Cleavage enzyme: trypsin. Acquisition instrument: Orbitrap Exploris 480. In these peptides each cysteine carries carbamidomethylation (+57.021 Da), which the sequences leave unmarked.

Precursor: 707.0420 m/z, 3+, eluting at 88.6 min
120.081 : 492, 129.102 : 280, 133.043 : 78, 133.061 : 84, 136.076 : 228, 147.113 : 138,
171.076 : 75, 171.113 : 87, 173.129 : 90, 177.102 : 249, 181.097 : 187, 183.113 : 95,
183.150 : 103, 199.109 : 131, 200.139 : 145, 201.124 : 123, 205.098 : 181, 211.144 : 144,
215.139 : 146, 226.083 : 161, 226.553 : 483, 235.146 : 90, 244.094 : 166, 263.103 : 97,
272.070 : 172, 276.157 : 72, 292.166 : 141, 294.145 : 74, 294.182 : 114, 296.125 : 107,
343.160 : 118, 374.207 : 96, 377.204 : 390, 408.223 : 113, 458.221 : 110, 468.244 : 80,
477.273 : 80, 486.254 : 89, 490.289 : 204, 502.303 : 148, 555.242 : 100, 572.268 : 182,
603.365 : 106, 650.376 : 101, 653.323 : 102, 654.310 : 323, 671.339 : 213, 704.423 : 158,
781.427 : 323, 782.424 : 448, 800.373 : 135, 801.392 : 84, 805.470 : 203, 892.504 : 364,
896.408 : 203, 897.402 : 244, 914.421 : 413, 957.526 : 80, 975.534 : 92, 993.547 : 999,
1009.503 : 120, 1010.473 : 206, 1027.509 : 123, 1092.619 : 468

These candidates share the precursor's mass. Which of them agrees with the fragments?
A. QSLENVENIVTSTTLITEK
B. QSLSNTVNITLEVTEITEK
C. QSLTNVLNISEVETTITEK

The answer is A, QSLENVENIVTSTTLITEK. Matches (b and y ions) = 16 for A, 4 for B and 4 for C.

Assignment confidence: 99%
Interpreted peaks:
129.102 y1-H2O
147.113 y1
173.129 internal SL-CO
183.113 internal SL-H2O
201.124 internal SL
215.139 internal TL
226.083 internal EN-H2O
244.094 internal EN
276.157 y2
343.160 internal ENV
377.204 y3
458.221 b4
490.289 y4
555.242 b5-NH3
572.268 b5
603.365 y5
653.323 b6-H2O
654.310 b6-NH3
671.339 b6
704.423 y6
800.373 b7
805.470 y7
892.504 y8
896.408 b8-H2O
897.402 b8-NH3
914.421 b8
975.534 y9-H2O
993.547 y9
1009.503 b9-H2O
1010.473 b9-NH3
1027.509 b9
1092.619 y10